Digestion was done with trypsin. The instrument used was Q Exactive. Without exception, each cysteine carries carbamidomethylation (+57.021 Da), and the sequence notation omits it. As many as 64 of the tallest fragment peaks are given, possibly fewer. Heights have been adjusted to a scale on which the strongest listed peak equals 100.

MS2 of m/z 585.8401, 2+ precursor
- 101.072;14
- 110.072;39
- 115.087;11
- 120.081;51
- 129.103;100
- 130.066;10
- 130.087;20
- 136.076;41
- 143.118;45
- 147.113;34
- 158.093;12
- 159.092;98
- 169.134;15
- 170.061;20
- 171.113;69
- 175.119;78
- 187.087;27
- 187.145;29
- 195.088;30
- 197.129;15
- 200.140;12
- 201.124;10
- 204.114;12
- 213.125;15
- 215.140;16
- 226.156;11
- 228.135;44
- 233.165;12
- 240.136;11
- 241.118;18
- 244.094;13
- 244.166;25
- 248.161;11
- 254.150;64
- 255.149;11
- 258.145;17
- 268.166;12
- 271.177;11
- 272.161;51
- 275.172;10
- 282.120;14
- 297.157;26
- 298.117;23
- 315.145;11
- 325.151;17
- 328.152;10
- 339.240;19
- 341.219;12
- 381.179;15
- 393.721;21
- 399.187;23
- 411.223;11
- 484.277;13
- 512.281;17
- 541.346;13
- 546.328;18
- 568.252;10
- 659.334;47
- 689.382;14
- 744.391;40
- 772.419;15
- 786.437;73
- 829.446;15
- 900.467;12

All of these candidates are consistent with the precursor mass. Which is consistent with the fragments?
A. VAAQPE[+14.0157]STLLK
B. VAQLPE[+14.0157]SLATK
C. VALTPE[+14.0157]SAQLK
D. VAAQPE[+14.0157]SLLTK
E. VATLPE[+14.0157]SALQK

E, i.e. VATLPE[+14.0157]SALQK.

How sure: 0.90
Identified fragments: 101.072 Q immonium; 129.103 y1-H2O; 130.087 y1-NH3; 143.118 a2; 147.113 y1; 171.113 b2; 244.166 a3; 254.150 b3-H2O; 258.145 y2-NH3; 272.161 b3; 275.172 y2; 328.152 internal PE[+14.0157]S; 393.721 y7++; 399.187 internal PE[+14.0157]SA; 546.328 y5; 689.382 y6; 786.437 y7